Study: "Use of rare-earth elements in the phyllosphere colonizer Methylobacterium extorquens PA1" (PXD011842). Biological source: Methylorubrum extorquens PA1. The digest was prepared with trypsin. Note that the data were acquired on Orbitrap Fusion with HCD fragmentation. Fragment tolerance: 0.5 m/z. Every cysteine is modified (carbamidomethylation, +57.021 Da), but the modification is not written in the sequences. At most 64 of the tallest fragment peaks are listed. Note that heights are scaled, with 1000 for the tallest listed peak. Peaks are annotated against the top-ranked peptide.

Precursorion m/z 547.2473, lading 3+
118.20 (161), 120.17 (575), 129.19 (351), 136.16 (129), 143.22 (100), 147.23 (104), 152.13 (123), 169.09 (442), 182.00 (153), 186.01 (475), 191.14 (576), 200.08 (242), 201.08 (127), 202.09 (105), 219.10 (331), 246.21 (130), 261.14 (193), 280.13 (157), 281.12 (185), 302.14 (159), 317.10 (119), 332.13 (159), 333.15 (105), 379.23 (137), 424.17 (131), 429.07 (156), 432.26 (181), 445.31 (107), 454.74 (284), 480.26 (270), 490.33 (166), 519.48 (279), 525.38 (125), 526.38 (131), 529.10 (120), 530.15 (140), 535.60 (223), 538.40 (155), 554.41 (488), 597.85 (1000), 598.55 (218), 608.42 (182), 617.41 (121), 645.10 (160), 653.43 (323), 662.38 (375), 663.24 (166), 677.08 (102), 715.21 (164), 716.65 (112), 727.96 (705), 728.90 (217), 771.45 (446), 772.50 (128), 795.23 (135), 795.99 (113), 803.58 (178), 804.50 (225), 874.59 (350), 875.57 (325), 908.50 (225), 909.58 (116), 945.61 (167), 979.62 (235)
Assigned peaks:
379.23 y3 +FGR
480.26 y4 +T
608.42 y5 +Q
771.45 y6 +Y
908.50 y7 +H
454.74 y7^2+
979.62 y8 +A
490.33 y8^2+
554.41 y10^2+ +GA
597.85 y11^2+ +S
662.38 y12^2+ +E
727.96 y13^2+ +M
186.01 b2 +GQ
317.10 b3 +M
169.09 b2-NH3
120.17 imm F
136.16 imm Y
772.50 y6 iso1
909.58 y7 iso1
Putative peptide: GQMESGAAHYQTFGR
Est. probability: 0.99
Other possibilities: none found
Calculated mass: 1638.7209 Da | Precursor error: -0.5 ppm | Intensity explained: 44% | Backbone bonds with an ion: 10 of 14 | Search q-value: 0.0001 | Measured neutral mass: 1638.720 Da | Residues the ladder does not order: G1-Q2, G6-A7, F13-R15